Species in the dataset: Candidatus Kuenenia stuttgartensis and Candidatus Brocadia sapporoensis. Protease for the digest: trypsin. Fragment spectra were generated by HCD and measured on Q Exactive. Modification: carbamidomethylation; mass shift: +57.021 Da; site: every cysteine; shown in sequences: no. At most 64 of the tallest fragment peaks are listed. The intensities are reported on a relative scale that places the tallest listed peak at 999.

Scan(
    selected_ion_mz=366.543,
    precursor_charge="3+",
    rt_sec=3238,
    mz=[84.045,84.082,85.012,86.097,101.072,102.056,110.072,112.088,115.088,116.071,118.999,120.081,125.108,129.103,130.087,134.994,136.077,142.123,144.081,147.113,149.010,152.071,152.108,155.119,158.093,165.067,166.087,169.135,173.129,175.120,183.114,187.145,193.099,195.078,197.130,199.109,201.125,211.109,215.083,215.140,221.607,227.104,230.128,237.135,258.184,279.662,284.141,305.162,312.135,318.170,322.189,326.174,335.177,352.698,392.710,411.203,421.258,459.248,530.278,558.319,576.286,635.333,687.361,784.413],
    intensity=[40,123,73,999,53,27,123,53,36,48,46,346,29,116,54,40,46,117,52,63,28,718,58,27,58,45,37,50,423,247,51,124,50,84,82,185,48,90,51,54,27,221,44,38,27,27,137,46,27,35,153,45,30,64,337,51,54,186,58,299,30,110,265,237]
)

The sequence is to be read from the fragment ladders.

At charge 3+, a precursor m/z of 366.543 gives a neutral mass of 1096.607 Da.

y series, read from the C-terminus, beginning at water plus a proton (19.018):
y1 175.120: +156.102 = R
y2 322.189: +147.069 = F
y3 459.248: +137.059 = H
y4 558.319: +99.071 = V
y5 687.361: +129.042 = E
y6 784.413: +97.052 = P
Gap from the last y ion to MH+: 313.20 = a stretch of undetermined residues

Reading, N- to C-terminus: (313.20 Da)PEVHFR (unresolved stretches are given as masses).

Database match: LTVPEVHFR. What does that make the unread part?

The gap of 313.20 is LTV, calculated 313.200.
Total: 1096.603 Da calculated, 1096.607 Da from the precursor.

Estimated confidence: confident, 99%
Labelled peaks: imm E-H2O 84.045 | imm L/I 86.097 | imm E 102.056 | imm H 110.072 | imm R-NH3 112.088 | imm F 120.081 | y(1)-NH3+ 158.093 | internal TV-CO 173.129 | y(1)+ 175.120 | internal TV-H2O 183.114 | a(2)+ 187.145 | b(2)-H2O+ 197.130 | internal PE-CO 199.109 | internal TV 201.125 | b(2)+ 215.140 | internal PE 227.104 | y(3)++ 230.128 | internal VH 237.135 | y(4)++ 279.662 | y(2)-NH3+ 305.162 | y(2)+ 322.189 | internal VPE 326.174 | y(5)-H2O++ 335.177 | y(6)++ 392.710 | y(3)+ 459.248 | y(4)+ 558.319 | y(5)+ 687.361 | y(6)+ 784.413